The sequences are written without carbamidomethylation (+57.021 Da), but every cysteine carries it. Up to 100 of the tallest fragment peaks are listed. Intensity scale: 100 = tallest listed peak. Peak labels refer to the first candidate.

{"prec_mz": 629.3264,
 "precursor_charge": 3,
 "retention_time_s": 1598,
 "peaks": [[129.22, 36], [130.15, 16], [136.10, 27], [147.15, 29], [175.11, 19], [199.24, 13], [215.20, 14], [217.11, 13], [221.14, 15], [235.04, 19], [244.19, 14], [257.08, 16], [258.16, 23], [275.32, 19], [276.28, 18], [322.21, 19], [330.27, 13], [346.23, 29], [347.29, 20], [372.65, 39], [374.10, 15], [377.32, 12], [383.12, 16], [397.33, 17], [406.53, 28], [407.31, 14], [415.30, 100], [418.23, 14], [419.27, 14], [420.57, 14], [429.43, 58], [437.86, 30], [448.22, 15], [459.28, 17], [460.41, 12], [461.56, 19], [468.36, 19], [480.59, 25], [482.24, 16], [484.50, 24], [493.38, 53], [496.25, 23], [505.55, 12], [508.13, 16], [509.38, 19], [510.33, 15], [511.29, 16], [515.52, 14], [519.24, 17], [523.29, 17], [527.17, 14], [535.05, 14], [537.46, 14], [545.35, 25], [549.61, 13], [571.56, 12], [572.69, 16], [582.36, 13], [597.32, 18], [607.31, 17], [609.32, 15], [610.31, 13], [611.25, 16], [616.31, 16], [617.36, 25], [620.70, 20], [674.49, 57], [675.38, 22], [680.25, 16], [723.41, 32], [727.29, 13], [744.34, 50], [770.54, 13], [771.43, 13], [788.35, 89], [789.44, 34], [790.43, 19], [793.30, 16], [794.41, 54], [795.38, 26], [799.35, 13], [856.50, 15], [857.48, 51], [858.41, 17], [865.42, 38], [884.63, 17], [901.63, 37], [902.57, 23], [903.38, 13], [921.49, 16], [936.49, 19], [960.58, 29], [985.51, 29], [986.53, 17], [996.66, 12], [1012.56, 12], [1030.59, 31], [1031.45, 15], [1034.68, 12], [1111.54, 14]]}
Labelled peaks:
- y1 +K, 147.15
- y2 +Q, 275.32
- y3 +A, 346.23
- y4 +I, 459.28
- y6 +GT, 617.36
- y7 +G, 674.49
- y8 +N, 788.35
- y9 +I, 901.63
- y10^2+ +Q, 515.52
- b6, 744.34
- b6^2+, 372.65
- b7 +I, 857.48
- b7^2+, 429.43
- b8 +Q, 985.51
- b8^2+, 493.38
- y1-H2O, 129.22
- y2-NH3, 258.16
- b5-H2O, 597.32
- b6-NH3, 727.29
- y7 isotope, 675.38
- y8 isotope, 789.44
- b7 isotope, 858.41
- y9 isotope, 902.57
- b8 isotope, 986.53
Top candidate: KAHM(+15.99)MEIQINGGTIAQK
Estimated probability: 0.55
Could also be: KAHMM(+15.99)EIQINGGTIAQK (prob. 0.45)

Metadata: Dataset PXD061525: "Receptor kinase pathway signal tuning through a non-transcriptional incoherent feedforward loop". This one is from Arabidopsis thaliana. Conditions of this sample: treatment: mock; material: seedlings; time: 2 h treatment; extract: anti-GFP immunoprecipitate, MAKR5 gel band 60-100 kDa. Protease: trypsin. MS used: Orbitrap Fusion. Expect fragment mass errors of up to 0.5 m/z.